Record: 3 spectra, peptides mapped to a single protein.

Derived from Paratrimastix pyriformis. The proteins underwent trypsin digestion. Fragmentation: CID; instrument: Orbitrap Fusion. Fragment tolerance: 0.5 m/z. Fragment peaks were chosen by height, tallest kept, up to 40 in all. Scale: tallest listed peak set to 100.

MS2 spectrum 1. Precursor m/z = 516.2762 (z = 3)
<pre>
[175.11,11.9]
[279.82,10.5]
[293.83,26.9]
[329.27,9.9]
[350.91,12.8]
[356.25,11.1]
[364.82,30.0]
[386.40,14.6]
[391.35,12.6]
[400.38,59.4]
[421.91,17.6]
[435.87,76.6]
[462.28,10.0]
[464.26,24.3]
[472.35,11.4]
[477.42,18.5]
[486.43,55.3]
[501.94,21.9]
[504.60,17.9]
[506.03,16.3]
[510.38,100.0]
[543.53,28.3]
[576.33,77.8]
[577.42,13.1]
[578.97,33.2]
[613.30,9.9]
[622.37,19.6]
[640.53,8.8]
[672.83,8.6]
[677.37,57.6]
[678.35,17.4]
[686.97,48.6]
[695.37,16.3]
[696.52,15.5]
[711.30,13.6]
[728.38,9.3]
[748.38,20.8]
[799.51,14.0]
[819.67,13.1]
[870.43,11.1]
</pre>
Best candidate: (tmt)-RAEAAAATGGASER [firm]
Annotated peaks:
ion	m/z
y(1)	175.11
y(4)	462.28
y(6)	576.33
y(7)	677.37
y(8)	748.38
b(1)	386.40
b(3)^2	293.83
b(4)^2	329.27
b(5)	728.38
b(5)^2	364.82
b(6)	799.51
b(6)^2	400.38
b(7)	870.43
b(7)^2	435.87
b(8)^2	486.43
b(10)^2	543.53
b(11)^2	578.97
b(12)^2	622.37
b(13)^2	686.97
y(11)-H2O^2	472.35
b(8)-H2O^2	477.42
b(9)-H2O^2	506.03
parent-H2O^3	510.38
y(6) isotope	577.42
y(7) isotope	678.35

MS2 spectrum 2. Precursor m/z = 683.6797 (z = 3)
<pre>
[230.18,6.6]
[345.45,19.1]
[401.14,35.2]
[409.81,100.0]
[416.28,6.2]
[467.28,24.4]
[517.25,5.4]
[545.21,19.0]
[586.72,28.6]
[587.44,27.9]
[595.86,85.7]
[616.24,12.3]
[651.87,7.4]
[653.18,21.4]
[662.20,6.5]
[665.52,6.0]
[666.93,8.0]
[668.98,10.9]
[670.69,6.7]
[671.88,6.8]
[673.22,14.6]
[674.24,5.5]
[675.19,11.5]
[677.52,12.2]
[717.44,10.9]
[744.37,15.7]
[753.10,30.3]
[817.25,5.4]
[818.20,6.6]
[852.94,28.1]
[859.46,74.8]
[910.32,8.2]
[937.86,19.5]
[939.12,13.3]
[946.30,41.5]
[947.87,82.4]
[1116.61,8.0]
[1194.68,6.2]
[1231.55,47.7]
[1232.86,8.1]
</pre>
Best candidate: (tmt)-DAEAGADQEDQGTK(tmt)R [firm]
Annotated peaks:
ion	m/z
y(5)^2	409.81
y(6)^2	467.28
y(8)^2	595.86
y(9)^2	653.18
y(11)^2	717.44
y(12)^2	753.10
y(13)^2	817.25
y(14)^2	852.94
b(2)	416.28
b(3)	545.21
b(5)	673.22
b(6)	744.37
b(7)	859.46
b(9)	1116.61
b(10)	1231.55
b(14)^2	937.86
y(8)-H2O^2	586.72
a(3)	517.25
b(4) or b(10)^2	616.24
b(5) isotope	674.24

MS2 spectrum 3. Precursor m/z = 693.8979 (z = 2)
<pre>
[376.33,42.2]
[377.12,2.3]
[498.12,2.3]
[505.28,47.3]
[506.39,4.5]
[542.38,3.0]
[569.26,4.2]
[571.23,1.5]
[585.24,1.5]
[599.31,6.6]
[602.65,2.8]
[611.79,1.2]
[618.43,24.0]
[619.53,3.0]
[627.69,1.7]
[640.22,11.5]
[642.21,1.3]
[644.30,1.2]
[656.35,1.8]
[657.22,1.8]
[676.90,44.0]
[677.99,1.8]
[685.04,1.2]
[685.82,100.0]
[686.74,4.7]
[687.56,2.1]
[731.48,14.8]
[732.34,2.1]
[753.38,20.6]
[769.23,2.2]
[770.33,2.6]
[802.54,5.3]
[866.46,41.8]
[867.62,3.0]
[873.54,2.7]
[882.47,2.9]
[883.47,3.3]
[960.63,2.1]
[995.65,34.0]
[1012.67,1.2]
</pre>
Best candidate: (ac)-M(ox)NPIAALIEK(tmt) [firm]
Annotated peaks:
ion	m/z
y(1)	376.33
y(2)	505.28
y(3)	618.43
y(4)	731.48
y(5)	802.54
y(6)	873.54
y(8)^2	542.38
y(9)^2	599.31
b(5)	585.24
b(6)	656.35
b(8)	882.47
parent-NH3^2	685.82
y(2) isotope	506.39
y(3) isotope	619.53
y(4) isotope	732.34

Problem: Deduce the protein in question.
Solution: RNA-binding protein 34 (PAPYR_7736, A0ABQ8UFL6).

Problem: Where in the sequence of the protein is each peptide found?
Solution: MNPIAALIEK (1-10), RAEAAAATGGASER (248-261), DAEAGADQEDQGTKR (297-311).

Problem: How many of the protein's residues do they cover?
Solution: 8% of the protein: 39 of 463 residues.